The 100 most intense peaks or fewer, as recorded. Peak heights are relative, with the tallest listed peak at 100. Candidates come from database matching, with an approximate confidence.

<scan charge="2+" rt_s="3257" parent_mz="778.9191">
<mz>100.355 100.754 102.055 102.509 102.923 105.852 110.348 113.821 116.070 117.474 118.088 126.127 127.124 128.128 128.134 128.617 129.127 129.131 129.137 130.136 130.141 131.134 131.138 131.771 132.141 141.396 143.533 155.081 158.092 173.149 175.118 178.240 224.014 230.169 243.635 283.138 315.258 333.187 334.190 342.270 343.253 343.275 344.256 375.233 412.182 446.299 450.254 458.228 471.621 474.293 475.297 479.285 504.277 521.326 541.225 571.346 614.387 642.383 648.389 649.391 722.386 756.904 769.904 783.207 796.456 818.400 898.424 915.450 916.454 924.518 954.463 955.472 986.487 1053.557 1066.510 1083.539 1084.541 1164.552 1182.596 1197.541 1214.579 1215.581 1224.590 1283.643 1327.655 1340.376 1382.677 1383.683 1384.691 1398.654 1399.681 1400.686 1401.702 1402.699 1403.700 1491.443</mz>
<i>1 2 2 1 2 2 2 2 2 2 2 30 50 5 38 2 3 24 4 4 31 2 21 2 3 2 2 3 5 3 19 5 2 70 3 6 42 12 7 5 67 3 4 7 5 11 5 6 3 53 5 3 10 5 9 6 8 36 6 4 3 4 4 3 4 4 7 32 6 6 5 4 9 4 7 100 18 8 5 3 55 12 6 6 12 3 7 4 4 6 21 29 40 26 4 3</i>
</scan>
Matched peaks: 102.055: imm. E; 126.127: tag reporter; 127.124: tag reporter; 128.128: tag reporter; 128.134: tag reporter; 129.127: tag reporter; 129.131: tag reporter; 129.137: tag reporter; 130.136: tag reporter; 130.141: tag reporter; 131.134: tag reporter; 131.138: tag reporter; 132.141: tag reporter 13C; 155.081: int. PG; 158.092: y1-NH3; 175.118: y1; 230.169: intact tag; 283.138: int. PGQ; 315.258: a1; 343.253: b1; 344.256: b1 13C; 375.233: y3; 412.182: int. PGQE; 446.299: a2; 458.228: y8^2+; 474.293: b2; 475.297: b2 13C; 504.277: y4; 541.225: int. PGQEE; 571.346: b3; 614.387: a4; 642.383: b4; 769.904: prec-H2O^2+; 796.456: b6; 818.400: y7; 898.424: y8-NH3; 915.450: y8; 916.454: y8 13C; 924.518: b7; 986.487: y9; 1053.557: b8; 1066.510: y10-NH3; 1083.539: y10; 1084.541: y10 13C; 1182.596: b9; 1214.579: y11; 1215.581: y11 13C; 1283.643: b10
ID: (+229.16)-IMPAPGQEETVR
Est. probability: 0.99
Other possibilities: none close
Modified residues: a TMT 6/10/11-plex tag on the N-terminus
Precursor mass error: +0.3 ppm
Share of listed intensity explained: 75%
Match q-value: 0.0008
Observed mass: 1555.824 Da
Cleavage: one end was not made by the enzyme
Order not shown by the fragments: none

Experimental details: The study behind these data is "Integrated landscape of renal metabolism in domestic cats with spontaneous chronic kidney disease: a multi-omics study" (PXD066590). This one is from Felis catus. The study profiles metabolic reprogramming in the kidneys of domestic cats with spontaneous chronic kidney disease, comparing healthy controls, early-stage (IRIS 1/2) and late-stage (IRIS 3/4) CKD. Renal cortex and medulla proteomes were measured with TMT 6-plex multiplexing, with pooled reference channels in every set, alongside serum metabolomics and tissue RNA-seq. Conditions of this sample: material: kidney cortex. The protein sample was treated with trypsin for digestion. The mass spectrometer used for acquisition was Orbitrap Fusion Lumos.